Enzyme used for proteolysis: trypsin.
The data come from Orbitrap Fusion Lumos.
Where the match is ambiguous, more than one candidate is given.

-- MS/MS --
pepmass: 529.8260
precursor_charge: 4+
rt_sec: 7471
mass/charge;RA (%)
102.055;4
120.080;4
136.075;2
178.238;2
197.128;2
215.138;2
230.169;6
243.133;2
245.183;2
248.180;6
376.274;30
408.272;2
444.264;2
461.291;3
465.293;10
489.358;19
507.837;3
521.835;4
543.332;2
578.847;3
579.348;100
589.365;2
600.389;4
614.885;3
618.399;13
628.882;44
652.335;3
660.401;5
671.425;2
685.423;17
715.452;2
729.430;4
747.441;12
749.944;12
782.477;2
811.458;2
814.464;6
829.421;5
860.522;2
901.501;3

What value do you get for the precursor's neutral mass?
A neutral mass of 2115.275 Da follows from (m/z − 1.00728) × 4.

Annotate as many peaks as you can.
* 376.274 = y1
* 489.358 = y2
* 245.183 = y2(2+)
* 618.399 = y3
* 747.441 = y4
* 860.522 = y5
* 408.272 = b3(2+)
* 465.293 = b4(2+)
* 521.835 = b5(2+)
* 579.348 = b6(2+)
* 628.882 = b7(2+)
* 685.423 = b8(2+)
* 749.944 = b9(2+)
* 814.464 = b10(2+)
* 600.389 = y3-H2O
* 729.430 = y4-H2O
* 215.138 = internal LE-CO
* 243.133 = internal LE
* 102.055 = immonium E
* 230.169 = intact tag

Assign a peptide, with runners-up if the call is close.
[TMT6plex]-VK[TMT6plex]ENIDVLEELK[TMT6plex] (0.99)

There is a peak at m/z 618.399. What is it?
The ion y3 accounts for m/z 618.399: the last 3 residues (ELK), charge 1+.

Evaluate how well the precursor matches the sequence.
-0.5 ppm, based on a calculated m/z of 529.8263.

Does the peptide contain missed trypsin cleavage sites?
1 missed, following K2.

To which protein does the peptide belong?
4-hydroxyphenylpyruvate dioxygenase (HPD, A0ABI7Z1G3), residues 310 to 321.